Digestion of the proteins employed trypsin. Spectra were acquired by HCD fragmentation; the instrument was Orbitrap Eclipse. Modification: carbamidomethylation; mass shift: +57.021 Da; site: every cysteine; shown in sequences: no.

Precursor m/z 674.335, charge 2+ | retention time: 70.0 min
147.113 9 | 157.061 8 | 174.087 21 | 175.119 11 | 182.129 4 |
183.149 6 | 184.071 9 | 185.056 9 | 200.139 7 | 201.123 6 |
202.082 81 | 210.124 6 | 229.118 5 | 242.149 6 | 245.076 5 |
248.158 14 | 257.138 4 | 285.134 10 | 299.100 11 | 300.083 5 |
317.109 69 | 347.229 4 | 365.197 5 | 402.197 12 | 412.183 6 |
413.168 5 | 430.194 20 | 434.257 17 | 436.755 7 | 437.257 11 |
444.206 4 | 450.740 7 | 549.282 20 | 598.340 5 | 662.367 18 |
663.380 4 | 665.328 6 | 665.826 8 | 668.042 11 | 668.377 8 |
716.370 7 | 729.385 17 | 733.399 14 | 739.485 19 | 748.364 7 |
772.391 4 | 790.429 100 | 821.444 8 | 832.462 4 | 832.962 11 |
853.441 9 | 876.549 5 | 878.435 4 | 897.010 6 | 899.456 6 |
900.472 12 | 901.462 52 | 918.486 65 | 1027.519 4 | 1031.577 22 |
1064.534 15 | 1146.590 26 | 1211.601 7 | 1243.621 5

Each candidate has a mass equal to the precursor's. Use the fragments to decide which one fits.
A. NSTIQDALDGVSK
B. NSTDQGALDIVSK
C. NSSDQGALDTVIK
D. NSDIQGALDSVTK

NSDIQGALDSVTK, listed as D.

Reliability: 90%
Peaks accounted for: 147.113 is y1; 174.087 is a2; 184.071 is b2-H2O; 185.056 is b2-NH3; 201.123 is int. VT; 202.082 is b2; 229.118 is int. DI; 242.149 is int. IQ; 248.158 is y2; 299.100 is b3-H2O; 300.083 is b3-NH3; 317.109 is b3; 347.229 is y3; 402.197 is a4; 412.183 is b4-H2O; 413.168 is b4-NH3; 430.194 is b4; 434.257 is y4; 444.206 is int. SDIQ; 450.740 is y9-H2O(2+); 549.282 is y5; 662.367 is y6; 665.328 is precursor-H2O(2+); 665.826 is precursor-NH3(2+); 716.370 is y7-NH3; 733.399 is y7; 790.429 is y8; 900.472 is y9-H2O; 901.462 is y9-NH3; 918.486 is y9; 1031.577 is y10; 1146.590 is y11